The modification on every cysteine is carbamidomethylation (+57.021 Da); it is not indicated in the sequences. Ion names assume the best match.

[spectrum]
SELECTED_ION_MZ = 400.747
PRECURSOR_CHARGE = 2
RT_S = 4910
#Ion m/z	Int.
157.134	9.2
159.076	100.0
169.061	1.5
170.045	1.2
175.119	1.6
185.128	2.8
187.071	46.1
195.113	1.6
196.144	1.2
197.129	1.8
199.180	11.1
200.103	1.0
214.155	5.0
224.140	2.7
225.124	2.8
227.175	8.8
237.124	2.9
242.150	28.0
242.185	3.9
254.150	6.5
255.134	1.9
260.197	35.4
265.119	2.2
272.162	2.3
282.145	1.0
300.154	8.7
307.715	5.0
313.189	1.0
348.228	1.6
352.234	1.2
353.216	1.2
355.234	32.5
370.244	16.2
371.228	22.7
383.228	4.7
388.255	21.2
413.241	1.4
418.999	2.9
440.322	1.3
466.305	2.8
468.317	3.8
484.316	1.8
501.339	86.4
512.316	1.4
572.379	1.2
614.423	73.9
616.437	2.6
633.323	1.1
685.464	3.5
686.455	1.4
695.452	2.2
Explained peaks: 260.197 y2+ +IK | 388.255 y3+ +Q | 501.339 y4+ +I | 614.423 y5+ +I | 307.715 y5++ | 187.071 b2+ +AD | 300.154 b3+ +I | 413.241 b4+ +I | 242.185 y2-H2O+ | 370.244 y3-H2O+ | 371.228 y3-NH3+ | 484.316 y4-NH3+ | 169.061 b2-H2O+ | 282.145 b3-H2O+ | 159.076 a2+ | 272.162 a3+ | 199.180 internal II-CO | 214.155 internal IQ-CO | 227.175 internal II | 242.150 internal IQ | 355.234 internal IIQ | 468.317 internal IIQI
Sequences that fit:
1) ADIIQIK (prob. 50%)
2) ADIIIQK (prob. 5%)
3) something unlisted (prob. 45%)
Two adjacent residues could be the other way round.

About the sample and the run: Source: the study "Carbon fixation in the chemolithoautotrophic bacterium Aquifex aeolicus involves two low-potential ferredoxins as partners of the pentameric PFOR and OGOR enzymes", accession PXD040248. The sample material stems from Aquifex aeolicus. Proteins were digested with trypsin. These are HCD spectra acquired on Q Exactive.